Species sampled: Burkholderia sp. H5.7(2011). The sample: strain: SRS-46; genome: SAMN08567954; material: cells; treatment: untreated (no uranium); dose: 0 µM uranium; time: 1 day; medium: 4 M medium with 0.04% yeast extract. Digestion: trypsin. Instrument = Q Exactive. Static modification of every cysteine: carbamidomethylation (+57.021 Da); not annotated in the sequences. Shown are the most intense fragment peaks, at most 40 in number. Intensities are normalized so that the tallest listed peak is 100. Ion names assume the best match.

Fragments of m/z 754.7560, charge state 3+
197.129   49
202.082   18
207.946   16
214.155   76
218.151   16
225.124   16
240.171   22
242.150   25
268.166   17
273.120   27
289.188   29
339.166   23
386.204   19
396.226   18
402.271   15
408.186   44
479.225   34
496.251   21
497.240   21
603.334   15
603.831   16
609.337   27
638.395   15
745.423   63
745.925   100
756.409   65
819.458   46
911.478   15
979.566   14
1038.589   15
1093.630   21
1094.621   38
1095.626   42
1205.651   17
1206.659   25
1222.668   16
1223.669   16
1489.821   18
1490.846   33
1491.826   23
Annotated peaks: 214.16: a2; 218.15: y2; 225.12: b2-NH3; 242.15: b2; 268.17: internal-PGI; 273.12: internal-NSA; 289.19: y3; 339.17: b3-NH3; 386.20: internal-INSA; 396.23: internal-PGIQ; 402.27: y4; 496.25: b5-H2O; 497.24: b5-NH3; 609.34: b6-H2O; 638.40: y6; 756.41: b7-H2O; 911.48: b9-NH3; 979.57: y9; 1093.63: y11
Plausible peptides:
1) QINSAIFPGIQGGPLMHVIAAK	90%
Chemical formula: C103H168N28O27S; Precursor error: +4.7 ppm; Intensity explained: 42%; Backbone bonds with an ion: 7 of 21; Order taken from the database: Q1-I2, N3-Q11, P14-M16, H17-V18, A21-K22